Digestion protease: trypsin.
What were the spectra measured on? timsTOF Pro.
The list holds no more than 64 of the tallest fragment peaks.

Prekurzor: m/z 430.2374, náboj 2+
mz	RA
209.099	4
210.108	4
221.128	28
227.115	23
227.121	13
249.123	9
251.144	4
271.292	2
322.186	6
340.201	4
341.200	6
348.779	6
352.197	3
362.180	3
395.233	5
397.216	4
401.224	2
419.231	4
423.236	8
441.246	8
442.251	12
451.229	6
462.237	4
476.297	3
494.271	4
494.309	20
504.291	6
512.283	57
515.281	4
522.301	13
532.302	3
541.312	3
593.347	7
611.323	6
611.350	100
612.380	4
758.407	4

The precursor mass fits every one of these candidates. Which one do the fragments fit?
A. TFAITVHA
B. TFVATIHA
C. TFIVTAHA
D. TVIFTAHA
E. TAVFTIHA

The peptide is TFVATIHA (B).

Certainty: 0.99
Matched peaks:
227.115: y2
340.201: y3
441.246: y4
221.128: y4++
512.283: y5
611.350: y6
758.407: y7
249.123: b2
419.231: b4
322.186: y3-H2O
423.236: y4-H2O
494.271: y5-H2O
593.347: y6-H2O
401.224: b4-H2O
352.197: int TIH